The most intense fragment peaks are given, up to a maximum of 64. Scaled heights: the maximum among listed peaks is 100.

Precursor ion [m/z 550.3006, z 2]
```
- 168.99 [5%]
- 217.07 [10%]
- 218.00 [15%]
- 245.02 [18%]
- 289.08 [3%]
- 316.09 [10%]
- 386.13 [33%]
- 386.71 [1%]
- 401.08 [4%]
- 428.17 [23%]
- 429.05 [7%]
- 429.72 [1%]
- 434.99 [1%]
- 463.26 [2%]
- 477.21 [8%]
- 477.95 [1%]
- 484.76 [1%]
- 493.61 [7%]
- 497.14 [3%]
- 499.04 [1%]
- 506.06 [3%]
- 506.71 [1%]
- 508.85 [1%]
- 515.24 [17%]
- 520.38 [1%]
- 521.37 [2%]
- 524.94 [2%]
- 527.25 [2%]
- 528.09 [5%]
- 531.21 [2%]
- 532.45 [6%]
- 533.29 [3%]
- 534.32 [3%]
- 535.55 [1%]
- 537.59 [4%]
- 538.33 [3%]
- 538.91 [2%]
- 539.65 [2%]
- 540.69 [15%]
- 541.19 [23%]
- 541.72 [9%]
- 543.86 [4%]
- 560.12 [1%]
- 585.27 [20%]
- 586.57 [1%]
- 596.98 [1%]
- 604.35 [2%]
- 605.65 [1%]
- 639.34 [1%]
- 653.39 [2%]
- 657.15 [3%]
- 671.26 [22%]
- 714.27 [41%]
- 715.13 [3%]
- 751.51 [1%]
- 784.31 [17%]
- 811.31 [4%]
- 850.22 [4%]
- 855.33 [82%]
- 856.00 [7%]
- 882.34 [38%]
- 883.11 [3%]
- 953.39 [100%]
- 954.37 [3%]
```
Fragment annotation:
218.00 → y2
289.08 → y3
386.13 → y4
515.24 → y5
671.26 → y6
784.31 → y7
855.33 → y8
428.17 → y8^2+
493.61 → y9^2+
245.02 → b2
316.09 → b3
585.27 → b5
714.27 → b6
811.31 → b7
882.34 → b8
953.39 → b9
477.21 → b9^2+
497.14 → y5-18
217.07 → a2
401.08 → a4
541.19 → p-18^2+
715.13 → b6 isotope
954.37 → b9 isotope
Hits:
  LMALREPAAQ (high, 99%)
Formula: C47H82N14O14S; Theoretical neutral mass: 1098.5856 Da; Precursor mass error: +1.0 ppm; Matched intensity: 81%; Bonds covered: 9 of 9; Observed mass: 1098.587 Da

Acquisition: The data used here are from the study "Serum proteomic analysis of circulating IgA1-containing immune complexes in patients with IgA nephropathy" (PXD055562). This sample is of Homo sapiens origin. The protease used was trypsin. The measurements were made on LTQ Orbitrap Velos. Fragment m/z values are accurate only to about 0.5.